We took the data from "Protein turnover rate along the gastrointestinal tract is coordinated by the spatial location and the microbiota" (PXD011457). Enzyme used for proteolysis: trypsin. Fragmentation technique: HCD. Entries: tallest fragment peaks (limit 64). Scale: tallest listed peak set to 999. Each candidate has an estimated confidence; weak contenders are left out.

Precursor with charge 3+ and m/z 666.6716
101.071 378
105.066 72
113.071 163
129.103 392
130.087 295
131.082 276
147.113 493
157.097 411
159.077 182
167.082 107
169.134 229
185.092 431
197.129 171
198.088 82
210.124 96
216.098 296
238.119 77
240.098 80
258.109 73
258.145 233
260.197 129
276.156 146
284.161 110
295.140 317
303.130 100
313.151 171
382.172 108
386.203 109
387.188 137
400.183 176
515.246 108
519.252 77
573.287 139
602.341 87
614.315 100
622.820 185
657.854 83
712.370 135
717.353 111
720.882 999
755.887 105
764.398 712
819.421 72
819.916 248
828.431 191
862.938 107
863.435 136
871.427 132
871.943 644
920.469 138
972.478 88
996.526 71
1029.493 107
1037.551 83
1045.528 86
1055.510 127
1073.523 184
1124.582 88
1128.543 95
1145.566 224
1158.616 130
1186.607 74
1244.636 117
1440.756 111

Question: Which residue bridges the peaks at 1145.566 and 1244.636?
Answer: The spacing of 99.070 matches valine (V), whose residue mass is 99.068.

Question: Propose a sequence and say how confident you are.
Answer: GTPSQSPVVGRSQGQQQEK (0.99)

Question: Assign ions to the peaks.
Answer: 720.88: y13++, 764.40: y14++, 871.94: y16++, 147.11: y1, 185.09: internal-PS, 157.10: internal-VG, 129.10: y1-H2O, 101.07: imm. Q, 295.14: internal-PSQ-H2O, 216.10: internal-SQ, 130.09: y1-NH3, 131.08: a2, 819.92: y15-NH3++, 258.15: y2-H2O, 169.13: internal-PV-CO, 1145.57: y10, 828.43: y15++, 622.82: y11++, 159.08: b2, 400.18: internal-PSQS, 313.15: internal-PSQ, 197.13: internal-PV, 276.16: y2, 573.29: y10++, 920.47: y17++, 387.19: y3-NH3, 863.44: y16-NH3++, 712.37: y13-NH3++, 1244.64: y11, 717.35: y6, 1440.76: y13, 284.16: internal-SPV, 386.20: y3-H2O, 515.25: y4-NH3, 167.08: internal-PS-H2O, 862.94: y16-H2O++, 755.89: y14-NH3++, 303.13: internal-SQS, 1128.54: y10-NH3, 198.09: internal-SQ-H2O, 240.10: internal-QE-H2O, 238.12: b3-H2O, 258.11: internal-QE, 819.42: y15-H2O++